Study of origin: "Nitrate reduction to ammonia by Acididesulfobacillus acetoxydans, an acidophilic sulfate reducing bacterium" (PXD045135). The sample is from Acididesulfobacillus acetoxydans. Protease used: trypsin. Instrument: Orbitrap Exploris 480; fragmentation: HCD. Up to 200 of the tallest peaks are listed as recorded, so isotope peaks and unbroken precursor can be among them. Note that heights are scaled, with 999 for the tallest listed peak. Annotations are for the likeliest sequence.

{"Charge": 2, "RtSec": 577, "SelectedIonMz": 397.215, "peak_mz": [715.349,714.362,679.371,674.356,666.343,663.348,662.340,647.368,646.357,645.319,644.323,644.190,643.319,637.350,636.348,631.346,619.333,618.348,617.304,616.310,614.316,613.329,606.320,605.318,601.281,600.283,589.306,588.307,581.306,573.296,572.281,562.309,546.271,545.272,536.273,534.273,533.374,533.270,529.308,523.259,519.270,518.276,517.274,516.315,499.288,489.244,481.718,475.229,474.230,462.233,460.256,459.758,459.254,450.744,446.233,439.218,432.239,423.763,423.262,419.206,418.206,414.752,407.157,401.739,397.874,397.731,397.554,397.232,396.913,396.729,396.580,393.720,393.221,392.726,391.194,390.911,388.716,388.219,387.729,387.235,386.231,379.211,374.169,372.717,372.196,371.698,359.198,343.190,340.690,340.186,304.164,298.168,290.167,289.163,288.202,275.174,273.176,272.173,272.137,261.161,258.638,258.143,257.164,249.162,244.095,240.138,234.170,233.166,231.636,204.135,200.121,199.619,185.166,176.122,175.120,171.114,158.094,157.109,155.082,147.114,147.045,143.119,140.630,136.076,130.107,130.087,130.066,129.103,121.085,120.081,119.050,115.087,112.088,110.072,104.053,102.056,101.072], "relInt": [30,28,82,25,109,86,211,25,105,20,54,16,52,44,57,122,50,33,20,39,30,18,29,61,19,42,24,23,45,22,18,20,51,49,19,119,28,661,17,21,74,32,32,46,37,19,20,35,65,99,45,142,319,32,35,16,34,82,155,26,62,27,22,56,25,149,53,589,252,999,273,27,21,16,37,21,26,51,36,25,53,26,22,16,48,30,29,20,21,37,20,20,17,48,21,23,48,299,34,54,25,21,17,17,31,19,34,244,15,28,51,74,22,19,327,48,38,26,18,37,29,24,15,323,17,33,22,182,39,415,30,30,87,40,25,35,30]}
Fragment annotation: 102.056 = immonium E | 112.088 = immonium R-NH3 | 120.081 = immonium F | 121.085 = immonium F isotope | 157.109 = y1-H2O | 158.094 = y1-NH3 | 175.120 = y1 | 176.122 = y1 isotope | 233.166 = a2 | 234.170 = a2 isotope | 261.161 = b2 | 304.164 = y2 | 374.169 = y3-NH3 | 391.194 = y3 | 462.233 = y4 | 533.270 = y5 | 534.273 = y5 isotope | 646.357 = y6
First choice: FLAASER [0.99]
Chemical formula: C35H56N10O11; Theoretical neutral mass: 792.4130 Da; Intensity explained: 24%; Cleavages seen: 6 of 6; Organism: Acididesulfobacillus acetoxydans; Observed mass: 792.415 Da; Stretches of unproven order: none